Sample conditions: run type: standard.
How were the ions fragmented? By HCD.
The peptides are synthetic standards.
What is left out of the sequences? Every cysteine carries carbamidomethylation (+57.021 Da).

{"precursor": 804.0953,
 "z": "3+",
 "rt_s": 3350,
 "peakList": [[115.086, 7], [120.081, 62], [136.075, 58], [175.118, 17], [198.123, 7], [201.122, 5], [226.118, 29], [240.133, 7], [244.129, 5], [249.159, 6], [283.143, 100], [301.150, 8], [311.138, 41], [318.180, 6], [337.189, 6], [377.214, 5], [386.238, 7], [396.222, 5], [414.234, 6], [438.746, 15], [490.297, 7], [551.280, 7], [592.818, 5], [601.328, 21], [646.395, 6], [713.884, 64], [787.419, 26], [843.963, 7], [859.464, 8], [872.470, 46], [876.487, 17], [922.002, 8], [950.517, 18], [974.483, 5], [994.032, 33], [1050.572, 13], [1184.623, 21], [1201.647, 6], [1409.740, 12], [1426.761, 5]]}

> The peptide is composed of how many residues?
Residue count: 21.

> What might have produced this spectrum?
FYLSGVGLFPQPLDTERITTR (prob. 99%)

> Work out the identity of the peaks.
mz,ion
175.118,y1
377.214,y3
490.297,y4
646.395,y5
876.487,y7
438.746,y7(2+)
1201.647,y10
601.328,y10(2+)
1426.761,y12
713.884,y12(2+)
787.419,y13(2+)
843.963,y14(2+)
872.470,y15(2+)
922.002,y16(2+)
950.517,y17(2+)
994.032,y18(2+)
1050.572,y19(2+)
311.138,b2
859.464,y7-NH3
974.483,y8-NH3
1184.623,y10-NH3
592.818,y10-NH3(2+)
1409.740,y12-NH3
283.143,a2
198.123,internal PQ-CO
201.122,internal LS
226.118,internal PQ
244.129,internal SGV
301.150,internal SGVG
318.180,internal GLF
551.280,internal PQPLD
120.081,imm(F)
136.075,imm(Y)

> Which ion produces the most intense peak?
The ion a2 gives the peak at m/z 283.143; it corresponds to the first 2 residues (FY), charge 1+, minus CO.